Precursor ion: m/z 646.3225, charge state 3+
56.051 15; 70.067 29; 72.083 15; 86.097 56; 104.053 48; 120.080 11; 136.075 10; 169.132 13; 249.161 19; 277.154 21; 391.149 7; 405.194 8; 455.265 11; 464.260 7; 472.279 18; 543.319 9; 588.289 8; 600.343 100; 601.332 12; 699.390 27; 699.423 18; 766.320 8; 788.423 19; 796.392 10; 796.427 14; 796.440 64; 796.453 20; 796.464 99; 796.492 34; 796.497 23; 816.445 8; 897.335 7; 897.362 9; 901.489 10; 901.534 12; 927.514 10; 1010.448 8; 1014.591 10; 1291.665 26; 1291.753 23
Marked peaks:
* 70.067 = imm. P
* 72.083 = imm. V
* 86.097 = imm. L/I
* 104.053 = imm. M
* 120.080 = imm. F
* 455.265 = y4-17
* 464.260 = y9(2+)
* 472.279 = y4
* 543.319 = y5
* 600.343 = y6
* 699.423 = y7
* 766.320 = b6
* 788.423 = y14(2+)
* 796.464 = y8
* 897.362 = b7
* 927.514 = y9
* 1010.448 = b8
Plausible peptides:
#1 VDFQEFMIMPVGAPTVR (prob. 0.99)
Mods: none
Elemental formula: C88H137N21O24S2
Monoisotopic mass: 1935.9587 Da
Explained intensity: 54%
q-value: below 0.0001
Protein match: Enolase (eno, A0A317GFU2)
Species: Limosilactobacillus reuteri
Neutral mass: 1935.946 Da
Order taken from the database: V1-F3, Q4-F6, P14-R17

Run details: Recorded for this sample: organism: Lactobacillus reuteri; strain: ATCC 23272; material: cell pellet; time: 60 h growth; medium: MRS broth, anaerobic. Digestion enzyme: trypsin. Mass spectrometer: TripleTOF 5600.